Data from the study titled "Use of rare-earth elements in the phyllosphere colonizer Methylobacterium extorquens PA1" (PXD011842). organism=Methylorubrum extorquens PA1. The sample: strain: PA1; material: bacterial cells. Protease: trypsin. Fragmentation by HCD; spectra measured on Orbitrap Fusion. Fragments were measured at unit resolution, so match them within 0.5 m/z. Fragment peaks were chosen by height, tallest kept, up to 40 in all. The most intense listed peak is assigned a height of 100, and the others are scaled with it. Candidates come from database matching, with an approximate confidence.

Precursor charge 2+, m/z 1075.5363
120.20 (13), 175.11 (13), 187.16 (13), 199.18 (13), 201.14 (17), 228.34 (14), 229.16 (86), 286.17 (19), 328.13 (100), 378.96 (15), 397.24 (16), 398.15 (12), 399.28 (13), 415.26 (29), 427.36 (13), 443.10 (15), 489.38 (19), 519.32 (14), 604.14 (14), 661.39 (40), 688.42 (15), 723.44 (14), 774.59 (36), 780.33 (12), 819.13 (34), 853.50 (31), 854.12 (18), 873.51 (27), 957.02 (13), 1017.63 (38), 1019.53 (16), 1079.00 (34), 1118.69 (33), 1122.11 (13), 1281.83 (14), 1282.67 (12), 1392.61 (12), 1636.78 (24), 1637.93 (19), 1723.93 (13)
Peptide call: VEVVSPEEYTGSVIGDLNSR
Confidence: secure
Molecular formula: C92H148N24O35
Cleavages seen: 13 of 19
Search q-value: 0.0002
Protein: Elongation factor G (fusA, A9W4P8)
Organism: Methylorubrum extorquens
Order not fixed by the main ion series: V1-E2, P6-E8, G11-S12, L17-S19
Assignments: y1 175.11, a2 201.14, b2 229.16, b3 328.13, a4 399.28, b4 427.36, y4 489.38, y5 604.14, y6 661.39, b7-NH3 723.44, y7 774.59, y15++ 819.13, y16-H2O++ 853.50, y8 873.51, y10 1017.63, y11 1118.69, y12 1281.83, y12 13C 1282.67, y13-H2O 1392.61, y15 1636.78, y15 13C 1637.93, y16 1723.93